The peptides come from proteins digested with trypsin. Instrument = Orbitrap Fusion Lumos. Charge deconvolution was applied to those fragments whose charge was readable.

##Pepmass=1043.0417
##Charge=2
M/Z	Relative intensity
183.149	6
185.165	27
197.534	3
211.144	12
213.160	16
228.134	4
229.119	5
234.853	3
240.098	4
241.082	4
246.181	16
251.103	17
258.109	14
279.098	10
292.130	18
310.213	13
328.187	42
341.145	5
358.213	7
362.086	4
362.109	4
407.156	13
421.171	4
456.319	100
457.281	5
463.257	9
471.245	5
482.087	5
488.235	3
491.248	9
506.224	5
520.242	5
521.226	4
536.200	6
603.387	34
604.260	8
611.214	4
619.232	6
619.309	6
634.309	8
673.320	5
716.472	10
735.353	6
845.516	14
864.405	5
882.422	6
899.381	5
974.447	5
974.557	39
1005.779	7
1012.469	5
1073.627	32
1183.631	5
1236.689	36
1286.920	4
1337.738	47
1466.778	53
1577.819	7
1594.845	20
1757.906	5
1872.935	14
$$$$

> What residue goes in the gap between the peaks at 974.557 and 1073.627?
That is a gap of 99.070, so it matches valine (V) (residue mass 99.068).

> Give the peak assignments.
456.319 y4 | 1466.778 y12 | 1337.738 y11 | 328.187 b3 | 974.557 y8 | 1236.689 y10 | 603.387 y5 | 1073.627 y9 | 185.165 a2 | 1594.845 y13 | 292.130 YQ internal | 251.103 DY-28 internal | 246.181 y2 | 213.160 b2 | 258.109 QE internal | 845.516 y7 | 1872.935 y15 | 310.213 PIV internal | 407.156 DYQ internal | 211.144 PI internal | 279.098 DY internal | 716.472 y6 | 463.257 a4 | 491.248 b4 | 1577.819 y13-17 | 358.213 LFP internal | 536.200 DYQE internal | 183.149 PI-28 internal | 619.309 b5 | 457.281 FPIV internal | 520.242 LDYQ internal | 229.119 LD internal | 1012.469 b8 | 1757.906 y14 | 471.245 VEEL internal | 421.171 YQE internal | 521.226 YVEE internal | 240.098 QE-18 internal

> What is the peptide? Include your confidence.
#1 VLDYQETYVEELFPIVK (prob. 0.99)

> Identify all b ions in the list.
b2, b3, b4, b5 and b8.

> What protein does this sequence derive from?
Nucleoporin NUP192 (NUP192, P47054), residues 875 to 891.

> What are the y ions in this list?
y2, y4, y5, y6, y7, y8, y9, y10, y11, y12, y13, y14 and y15.

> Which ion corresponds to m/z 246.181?
m/z 246.181 represents y2, namely the last 2 residues (VK), charge 1+.